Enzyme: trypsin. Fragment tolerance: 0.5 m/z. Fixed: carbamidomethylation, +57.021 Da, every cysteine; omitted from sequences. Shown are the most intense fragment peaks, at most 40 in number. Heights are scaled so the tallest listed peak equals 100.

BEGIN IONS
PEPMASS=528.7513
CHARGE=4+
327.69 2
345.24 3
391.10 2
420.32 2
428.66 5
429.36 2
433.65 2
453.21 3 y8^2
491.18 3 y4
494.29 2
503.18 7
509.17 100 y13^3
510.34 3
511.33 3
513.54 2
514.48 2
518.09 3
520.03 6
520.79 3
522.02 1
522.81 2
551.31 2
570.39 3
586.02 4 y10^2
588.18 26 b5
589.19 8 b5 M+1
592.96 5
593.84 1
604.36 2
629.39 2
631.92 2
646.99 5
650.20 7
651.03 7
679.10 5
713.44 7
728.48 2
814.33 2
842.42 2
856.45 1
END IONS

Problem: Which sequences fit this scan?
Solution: YGDHDPEKHKPGFLSNDR (99%)

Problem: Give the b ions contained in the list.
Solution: b5.

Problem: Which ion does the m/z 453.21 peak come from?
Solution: The identity of the m/z 453.21 peak is y8^2: the last 8 residues (PGFLSNDR), charge 2+.